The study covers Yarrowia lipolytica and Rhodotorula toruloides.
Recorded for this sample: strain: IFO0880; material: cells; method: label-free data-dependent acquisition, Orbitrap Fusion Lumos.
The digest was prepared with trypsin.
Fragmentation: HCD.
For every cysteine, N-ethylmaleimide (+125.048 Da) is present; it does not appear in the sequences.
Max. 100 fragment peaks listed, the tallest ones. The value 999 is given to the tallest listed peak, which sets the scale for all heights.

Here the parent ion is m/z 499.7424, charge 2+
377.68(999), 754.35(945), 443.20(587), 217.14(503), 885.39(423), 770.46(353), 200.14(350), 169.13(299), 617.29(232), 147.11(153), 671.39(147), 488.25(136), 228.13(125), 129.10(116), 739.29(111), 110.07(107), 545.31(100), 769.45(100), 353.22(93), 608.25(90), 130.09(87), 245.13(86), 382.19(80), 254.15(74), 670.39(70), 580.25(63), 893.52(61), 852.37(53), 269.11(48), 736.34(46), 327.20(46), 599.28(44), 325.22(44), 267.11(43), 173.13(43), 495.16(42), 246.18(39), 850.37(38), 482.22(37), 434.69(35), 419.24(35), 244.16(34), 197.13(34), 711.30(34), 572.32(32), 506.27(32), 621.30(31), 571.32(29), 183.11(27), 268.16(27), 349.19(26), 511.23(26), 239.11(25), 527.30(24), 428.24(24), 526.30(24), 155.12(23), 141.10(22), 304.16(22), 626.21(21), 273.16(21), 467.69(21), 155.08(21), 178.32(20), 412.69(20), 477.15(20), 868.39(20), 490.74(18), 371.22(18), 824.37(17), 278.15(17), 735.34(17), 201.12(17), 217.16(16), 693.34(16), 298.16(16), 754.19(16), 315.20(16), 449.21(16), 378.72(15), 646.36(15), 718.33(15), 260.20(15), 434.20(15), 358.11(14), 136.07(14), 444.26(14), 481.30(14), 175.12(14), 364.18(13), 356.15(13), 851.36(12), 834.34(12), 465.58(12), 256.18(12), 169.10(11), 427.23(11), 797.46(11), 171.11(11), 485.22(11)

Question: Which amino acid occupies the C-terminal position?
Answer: Lysine, K.

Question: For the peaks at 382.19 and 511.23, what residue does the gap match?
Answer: Taking the difference yields 129.04, in agreement with glutamate (E), residue mass 129.04.

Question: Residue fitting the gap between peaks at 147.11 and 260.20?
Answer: The gap comes to 113.09. The residue that fits is leucine or isoleucine (L/I), residue mass 113.08.

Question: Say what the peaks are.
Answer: 147.11 = y1+, 260.20 = y2+, 488.25 = y3+, 617.29 = y4+, 754.35 = y5+, 377.68 = y5++, 885.39 = y6+, 443.20 = y6++, 245.13 = b2+, 382.19 = b3+, 511.23 = b4+, 739.29 = b5+, 852.37 = b6+, 129.10 = y1-H2O+, 130.09 = y1-NH3+, 599.28 = y4-H2O+, 736.34 = y5-H2O+, 434.20 = y6-H2O++, 364.18 = b3-H2O+, 217.14 = a2+, 824.37 = a6+, 490.74 = precursor-H2O++, 239.11 = internal HE-CO, 267.11 = internal HE, 269.11 = internal MH, 358.11 = internal EC, 477.15 = internal HEC-H2O, 495.16 = internal HEC, 608.25 = internal HECI, 626.21 = internal MHEC, 110.07 = imm(H)

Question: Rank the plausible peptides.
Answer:
#1 IMHECIK, probability 0.99

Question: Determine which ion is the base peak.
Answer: For m/z 377.68, the assignment is y5++: the last 5 residues (HECIK), charge 2+.